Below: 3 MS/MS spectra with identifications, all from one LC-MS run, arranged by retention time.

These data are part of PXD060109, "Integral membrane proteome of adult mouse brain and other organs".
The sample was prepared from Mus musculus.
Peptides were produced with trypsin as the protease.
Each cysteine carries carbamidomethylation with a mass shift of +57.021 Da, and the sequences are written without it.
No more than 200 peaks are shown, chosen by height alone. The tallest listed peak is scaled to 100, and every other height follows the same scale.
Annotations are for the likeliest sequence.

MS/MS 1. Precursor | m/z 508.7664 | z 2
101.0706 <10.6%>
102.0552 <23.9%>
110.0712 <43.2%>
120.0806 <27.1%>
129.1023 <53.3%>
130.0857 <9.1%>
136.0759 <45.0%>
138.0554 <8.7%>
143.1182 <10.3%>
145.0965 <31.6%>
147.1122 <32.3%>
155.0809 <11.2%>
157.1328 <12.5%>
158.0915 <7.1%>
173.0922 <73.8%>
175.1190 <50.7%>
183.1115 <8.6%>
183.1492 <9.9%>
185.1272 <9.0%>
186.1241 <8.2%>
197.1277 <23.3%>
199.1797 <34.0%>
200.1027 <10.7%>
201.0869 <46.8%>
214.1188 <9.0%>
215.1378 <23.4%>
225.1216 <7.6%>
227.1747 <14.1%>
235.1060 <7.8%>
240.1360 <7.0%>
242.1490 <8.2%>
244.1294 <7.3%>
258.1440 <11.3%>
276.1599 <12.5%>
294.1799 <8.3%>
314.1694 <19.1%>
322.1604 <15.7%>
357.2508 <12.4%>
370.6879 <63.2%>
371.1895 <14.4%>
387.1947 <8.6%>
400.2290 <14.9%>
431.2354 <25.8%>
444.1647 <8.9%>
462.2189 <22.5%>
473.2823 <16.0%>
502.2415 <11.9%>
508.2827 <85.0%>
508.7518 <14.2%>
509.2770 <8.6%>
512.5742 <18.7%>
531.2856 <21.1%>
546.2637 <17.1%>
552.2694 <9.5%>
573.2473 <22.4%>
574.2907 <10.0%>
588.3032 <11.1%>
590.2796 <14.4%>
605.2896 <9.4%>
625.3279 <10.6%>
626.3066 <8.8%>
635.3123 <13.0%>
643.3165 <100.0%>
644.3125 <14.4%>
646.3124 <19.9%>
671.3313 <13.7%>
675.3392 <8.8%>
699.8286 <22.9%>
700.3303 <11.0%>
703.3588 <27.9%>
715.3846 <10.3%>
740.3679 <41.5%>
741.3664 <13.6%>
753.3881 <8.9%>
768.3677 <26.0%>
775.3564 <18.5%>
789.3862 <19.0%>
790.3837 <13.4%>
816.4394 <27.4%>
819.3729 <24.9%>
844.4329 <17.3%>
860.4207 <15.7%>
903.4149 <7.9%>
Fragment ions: 101.0706 immonium Q, 102.0552 immonium E, 129.1023 y1-H2O, 130.0857 y1-NH3, 147.1122 y1, 173.0922 a2, 201.0869 b2, 258.1440 y2-H2O, 276.1599 y2, 314.1694 b3, 462.2189 y4, 573.2473 y5-NH3, 590.2796 y5, 703.3588 y6, 816.4394 y7
Matches:
1. AELLQADEK, probability 0.99
Chemical formula: C43H73N11O17; Precursor error: -0.3 ppm; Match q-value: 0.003; Protein match: Equilibrative nucleoside transporter 2 (Slc29a2, Q61672)

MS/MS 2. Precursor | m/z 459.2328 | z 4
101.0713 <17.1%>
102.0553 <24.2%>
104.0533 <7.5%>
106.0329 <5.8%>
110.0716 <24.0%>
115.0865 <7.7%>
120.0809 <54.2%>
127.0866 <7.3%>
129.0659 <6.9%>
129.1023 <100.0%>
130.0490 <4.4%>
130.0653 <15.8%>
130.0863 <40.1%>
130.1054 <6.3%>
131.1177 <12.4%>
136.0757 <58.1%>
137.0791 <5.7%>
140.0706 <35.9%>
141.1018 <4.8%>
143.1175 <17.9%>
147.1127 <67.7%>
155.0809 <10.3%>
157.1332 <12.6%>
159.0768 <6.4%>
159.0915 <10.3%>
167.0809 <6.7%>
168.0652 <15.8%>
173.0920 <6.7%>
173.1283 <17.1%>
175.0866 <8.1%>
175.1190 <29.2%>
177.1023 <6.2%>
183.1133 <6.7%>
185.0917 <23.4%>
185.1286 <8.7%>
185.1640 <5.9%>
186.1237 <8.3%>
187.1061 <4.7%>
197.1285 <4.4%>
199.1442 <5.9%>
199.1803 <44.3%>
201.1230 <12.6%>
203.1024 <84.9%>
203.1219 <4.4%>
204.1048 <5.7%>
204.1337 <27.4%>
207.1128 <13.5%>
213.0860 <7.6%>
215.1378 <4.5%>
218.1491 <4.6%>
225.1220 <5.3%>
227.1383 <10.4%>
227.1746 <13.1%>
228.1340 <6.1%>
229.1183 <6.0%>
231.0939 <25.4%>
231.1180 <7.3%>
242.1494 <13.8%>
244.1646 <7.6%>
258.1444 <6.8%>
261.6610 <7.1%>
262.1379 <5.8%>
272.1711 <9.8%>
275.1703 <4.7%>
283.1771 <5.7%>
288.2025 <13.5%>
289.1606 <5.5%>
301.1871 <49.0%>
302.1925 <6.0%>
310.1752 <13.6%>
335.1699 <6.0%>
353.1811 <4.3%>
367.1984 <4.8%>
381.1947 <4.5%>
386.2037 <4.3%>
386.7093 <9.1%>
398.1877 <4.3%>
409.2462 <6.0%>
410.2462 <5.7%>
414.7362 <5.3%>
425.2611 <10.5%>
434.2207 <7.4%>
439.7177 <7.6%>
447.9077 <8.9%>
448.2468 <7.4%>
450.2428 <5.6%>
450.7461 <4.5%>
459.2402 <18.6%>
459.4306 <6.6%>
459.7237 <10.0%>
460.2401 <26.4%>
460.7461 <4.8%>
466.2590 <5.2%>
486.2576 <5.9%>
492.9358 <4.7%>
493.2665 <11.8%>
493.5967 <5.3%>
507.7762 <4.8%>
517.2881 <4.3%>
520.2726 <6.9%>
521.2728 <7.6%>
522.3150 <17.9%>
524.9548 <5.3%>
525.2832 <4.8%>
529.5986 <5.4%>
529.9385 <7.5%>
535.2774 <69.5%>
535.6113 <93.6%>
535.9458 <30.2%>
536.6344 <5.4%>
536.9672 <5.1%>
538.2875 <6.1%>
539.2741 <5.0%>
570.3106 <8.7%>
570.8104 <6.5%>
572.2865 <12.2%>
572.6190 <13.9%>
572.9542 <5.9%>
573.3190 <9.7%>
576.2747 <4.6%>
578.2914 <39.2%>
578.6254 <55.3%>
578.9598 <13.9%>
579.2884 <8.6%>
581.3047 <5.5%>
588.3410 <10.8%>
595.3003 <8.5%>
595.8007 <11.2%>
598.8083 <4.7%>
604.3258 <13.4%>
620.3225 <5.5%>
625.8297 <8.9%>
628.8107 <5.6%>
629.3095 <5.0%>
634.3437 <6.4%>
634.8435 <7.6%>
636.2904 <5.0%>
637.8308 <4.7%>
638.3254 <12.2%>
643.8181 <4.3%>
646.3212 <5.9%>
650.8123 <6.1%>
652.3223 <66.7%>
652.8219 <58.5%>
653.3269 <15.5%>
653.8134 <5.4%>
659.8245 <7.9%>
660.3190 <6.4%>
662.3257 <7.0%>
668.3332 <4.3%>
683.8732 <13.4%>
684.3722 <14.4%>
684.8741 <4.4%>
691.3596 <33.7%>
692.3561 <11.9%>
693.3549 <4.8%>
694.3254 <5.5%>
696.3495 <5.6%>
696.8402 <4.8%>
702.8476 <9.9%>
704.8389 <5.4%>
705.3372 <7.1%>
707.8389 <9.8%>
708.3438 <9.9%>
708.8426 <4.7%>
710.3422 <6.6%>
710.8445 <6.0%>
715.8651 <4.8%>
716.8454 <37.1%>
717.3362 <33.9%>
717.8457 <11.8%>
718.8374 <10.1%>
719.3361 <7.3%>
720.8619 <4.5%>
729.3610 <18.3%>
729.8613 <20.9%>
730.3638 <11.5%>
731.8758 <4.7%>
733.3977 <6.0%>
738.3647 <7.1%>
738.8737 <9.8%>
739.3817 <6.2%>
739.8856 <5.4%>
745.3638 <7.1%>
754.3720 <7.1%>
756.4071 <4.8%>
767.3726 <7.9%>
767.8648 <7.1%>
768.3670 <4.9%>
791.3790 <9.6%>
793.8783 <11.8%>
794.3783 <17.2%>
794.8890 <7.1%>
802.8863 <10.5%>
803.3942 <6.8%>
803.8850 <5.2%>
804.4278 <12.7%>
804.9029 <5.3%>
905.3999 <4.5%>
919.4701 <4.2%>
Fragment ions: 102.0553 immonium E, 120.0809 immonium F, 129.1023 y1-H2O, 130.0863 y1-NH3, 147.1127 y1, 186.1237 y2-H2O, 187.1061 y2-NH3, 203.1024 a2, 204.1048 a2 13C, 204.1337 y2, 213.0860 b2-H2O, 231.0939 b2, 258.1444 internal GSL, 283.1771 y3-H2O, 301.1871 y3, 302.1925 y3 13C, 414.7362 y8^2, 447.9077 y12^3, 486.2576 y13^3, 520.2726 y10-NH3^2, 535.2774 y14^3, 535.6113 y14^3 13C, 535.9458 y14^3 13C2, 578.2914 y15^3, 578.6254 y15^3 13C, 578.9598 y15^3 13C2, 710.3422 b12^2, 710.8445 b12^2 13C, 767.3726 b13^2
Matches:
1. TEFDRELDRGSLNPGK, probability 0.90
Chemical formula: C77H124N24O28; Precursor error: +0.2 ppm; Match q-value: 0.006; Protein match: Hexokinase-1 (Hk1, P17710)

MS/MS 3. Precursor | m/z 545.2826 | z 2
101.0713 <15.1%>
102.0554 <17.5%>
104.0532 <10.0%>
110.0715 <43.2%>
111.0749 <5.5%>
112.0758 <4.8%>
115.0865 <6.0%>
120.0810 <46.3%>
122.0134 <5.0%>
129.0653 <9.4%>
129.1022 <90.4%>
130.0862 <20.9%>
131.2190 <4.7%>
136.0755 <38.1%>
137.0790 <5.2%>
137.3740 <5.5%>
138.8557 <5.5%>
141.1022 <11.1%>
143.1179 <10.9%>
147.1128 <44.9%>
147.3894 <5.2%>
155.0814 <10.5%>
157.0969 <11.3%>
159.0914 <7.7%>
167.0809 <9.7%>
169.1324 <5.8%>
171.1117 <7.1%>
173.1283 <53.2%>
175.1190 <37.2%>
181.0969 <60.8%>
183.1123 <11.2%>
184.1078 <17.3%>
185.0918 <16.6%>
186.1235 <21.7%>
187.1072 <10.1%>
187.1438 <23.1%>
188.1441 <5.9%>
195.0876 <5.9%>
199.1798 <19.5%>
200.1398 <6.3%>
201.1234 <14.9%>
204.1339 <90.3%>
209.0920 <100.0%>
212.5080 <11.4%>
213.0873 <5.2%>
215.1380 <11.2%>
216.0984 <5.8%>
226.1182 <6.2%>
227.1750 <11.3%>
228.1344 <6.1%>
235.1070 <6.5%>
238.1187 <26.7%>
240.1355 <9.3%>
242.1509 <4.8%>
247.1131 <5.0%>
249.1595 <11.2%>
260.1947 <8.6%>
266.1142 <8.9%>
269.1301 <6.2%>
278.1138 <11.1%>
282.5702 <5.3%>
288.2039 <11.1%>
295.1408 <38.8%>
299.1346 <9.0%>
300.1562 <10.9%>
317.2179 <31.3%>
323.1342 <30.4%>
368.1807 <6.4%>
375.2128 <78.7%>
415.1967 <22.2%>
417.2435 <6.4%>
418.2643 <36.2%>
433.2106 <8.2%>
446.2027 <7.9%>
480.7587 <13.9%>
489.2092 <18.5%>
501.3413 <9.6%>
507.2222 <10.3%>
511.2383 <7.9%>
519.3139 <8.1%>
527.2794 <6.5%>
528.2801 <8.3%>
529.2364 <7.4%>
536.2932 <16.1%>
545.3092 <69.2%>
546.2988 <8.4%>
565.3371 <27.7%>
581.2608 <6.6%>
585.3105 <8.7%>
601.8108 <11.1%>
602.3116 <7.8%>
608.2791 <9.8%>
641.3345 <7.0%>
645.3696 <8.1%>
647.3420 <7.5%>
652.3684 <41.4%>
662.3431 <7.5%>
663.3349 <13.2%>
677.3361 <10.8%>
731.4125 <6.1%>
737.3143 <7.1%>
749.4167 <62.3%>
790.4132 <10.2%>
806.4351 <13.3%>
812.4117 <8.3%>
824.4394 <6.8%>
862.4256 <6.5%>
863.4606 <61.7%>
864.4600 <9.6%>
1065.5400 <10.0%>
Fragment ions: 102.0554 a1, 120.0810 immonium F, 129.1022 y1-H2O, 130.0862 y1-NH3, 143.1179 internal IG-CO, 147.1128 y1, 155.0814 internal PG, 157.0969 internal PS-CO, 167.0809 internal PS-H2O, 171.1117 internal IG, 185.0918 internal PS, 186.1235 y2-H2O, 187.1072 y2-NH3, 187.1438 internal TI-CO, 204.1339 y2, 209.0920 b2-H2O, 215.1380 internal TI, 235.1070 internal SF, 266.1142 b3-H2O, 299.1346 internal GGPS, 317.2179 y3, 323.1342 b4-H2O, 375.2128 y7^2, 418.2643 y4, 433.2106 internal PSFT, 480.7587 y10^2, 507.2222 b6-H2O, 565.3371 y5, 652.3684 y6, 731.4125 y7-H2O, 749.4167 y7, 806.4351 y8, 863.4606 y9, 864.4600 y9 13C
Matches:
1. EPGGPSFTIGK, probability 0.99
Chemical formula: C49H76N12O16; Precursor error: +0.4 ppm; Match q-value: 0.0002; Protein match: Glutamate receptor ionotropic, NMDA 2B (Grin2b, Q01097)